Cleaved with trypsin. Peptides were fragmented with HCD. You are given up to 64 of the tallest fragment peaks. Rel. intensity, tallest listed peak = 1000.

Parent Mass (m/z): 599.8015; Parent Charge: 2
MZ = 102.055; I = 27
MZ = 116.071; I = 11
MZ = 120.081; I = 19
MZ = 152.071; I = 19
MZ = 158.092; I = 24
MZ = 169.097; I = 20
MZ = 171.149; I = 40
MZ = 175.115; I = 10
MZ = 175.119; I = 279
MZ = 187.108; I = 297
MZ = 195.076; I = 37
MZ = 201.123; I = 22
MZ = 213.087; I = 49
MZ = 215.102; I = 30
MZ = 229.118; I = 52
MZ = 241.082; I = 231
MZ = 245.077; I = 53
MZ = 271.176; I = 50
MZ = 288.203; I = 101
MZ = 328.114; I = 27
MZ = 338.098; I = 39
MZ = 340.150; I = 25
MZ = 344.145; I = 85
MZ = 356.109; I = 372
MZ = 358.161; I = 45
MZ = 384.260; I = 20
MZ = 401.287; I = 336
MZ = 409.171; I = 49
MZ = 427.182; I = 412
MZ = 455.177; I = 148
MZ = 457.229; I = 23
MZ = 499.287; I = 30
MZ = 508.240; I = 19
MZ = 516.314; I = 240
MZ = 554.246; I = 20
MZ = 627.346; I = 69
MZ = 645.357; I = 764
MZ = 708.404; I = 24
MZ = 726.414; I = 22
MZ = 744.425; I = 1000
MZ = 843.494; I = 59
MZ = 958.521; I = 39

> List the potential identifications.
[-17.0265]-QEDVVEDLLR
Estimated confidence: 99%

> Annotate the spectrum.
ion	m/z
imm E	102.055
y1-NH3	158.092
y1	175.119
DV-CO internal	187.108
VE-CO internal	201.123
a2	213.087
DV internal	215.102
VE internal	229.118
b2	241.082
ED internal	245.077
y2-NH3	271.176
y2	288.203
a3	328.114
b3-H2O	338.098
EDL-H2O internal	340.150
EDV internal	344.145
b3	356.109
EDL internal	358.161
y3-NH3	384.260
y3	401.287
a4	427.182
b4	455.177
VEDL internal	457.229
y4-NH3	499.287
y4	516.314
b5	554.246
y5-H2O	627.346
y5	645.357
y6-H2O	726.414
y6	744.425
y7	843.494
y8	958.521

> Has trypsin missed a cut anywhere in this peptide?
There are none.